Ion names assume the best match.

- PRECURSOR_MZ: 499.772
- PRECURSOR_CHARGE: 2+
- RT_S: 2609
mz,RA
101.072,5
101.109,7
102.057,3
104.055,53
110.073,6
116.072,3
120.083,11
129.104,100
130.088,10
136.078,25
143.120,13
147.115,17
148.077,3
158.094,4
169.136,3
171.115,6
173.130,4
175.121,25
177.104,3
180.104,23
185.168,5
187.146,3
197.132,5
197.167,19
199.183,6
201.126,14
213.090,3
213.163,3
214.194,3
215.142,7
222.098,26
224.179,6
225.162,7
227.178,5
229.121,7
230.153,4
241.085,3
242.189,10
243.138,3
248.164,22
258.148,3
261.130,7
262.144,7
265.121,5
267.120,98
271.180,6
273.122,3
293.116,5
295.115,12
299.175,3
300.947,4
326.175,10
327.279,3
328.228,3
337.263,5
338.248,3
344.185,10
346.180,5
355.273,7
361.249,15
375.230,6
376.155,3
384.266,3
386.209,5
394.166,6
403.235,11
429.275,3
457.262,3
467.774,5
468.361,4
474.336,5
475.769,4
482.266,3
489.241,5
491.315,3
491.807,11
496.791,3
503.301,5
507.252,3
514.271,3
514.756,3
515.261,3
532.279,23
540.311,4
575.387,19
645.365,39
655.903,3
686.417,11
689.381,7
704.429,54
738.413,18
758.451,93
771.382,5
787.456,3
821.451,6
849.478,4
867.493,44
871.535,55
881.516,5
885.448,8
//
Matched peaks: 147.12 is y1 +K, 262.14 is y2 +D, 375.23 is y3 +L, 738.41 is y6 +YSI, 885.45 is y7 +M(+15.99), 261.13 is b2 +IM(+15.99), 129.10 is y1-H2O, 130.09 is y1-NH3, 821.45 is y7-CH4SO, 197.13 is b2-CH4SO, 467.77 is parent-CH4SO^2+, 101.11 is imm(K), 104.06 is imm(M), 136.08 is imm(Y)
Proposed sequence: IM(+15.99)YSILDK (90%)
Modifications: oxidation on M2 | Elemental formula: C45H75N9O14S | Monoisotopic mass: 997.5154 Da | Share of listed intensity explained: 23% | Backbone bonds with an ion: 5 of 7 | Neutral mass: 997.529 Da
Likely co-fragmented peptide: KLLIEIDR, 2+, precursor 500.32. Ions: 175.12 is y1, 242.19 is b2, 355.27 is b3, 403.24 is y3, 468.36 is b4, 532.28 is y4, 645.37 is y5, 758.45 is y6, 871.54 is y7

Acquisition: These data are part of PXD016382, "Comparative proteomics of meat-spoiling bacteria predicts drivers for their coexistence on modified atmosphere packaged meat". The sample: material: bacterial cells; medium: meat simulation medium; time: exponential growth phase. Proteins were subjected to digestion with trypsin. The instrument in this experiment was Q Exactive HF-X; ions were fragmented by HCD.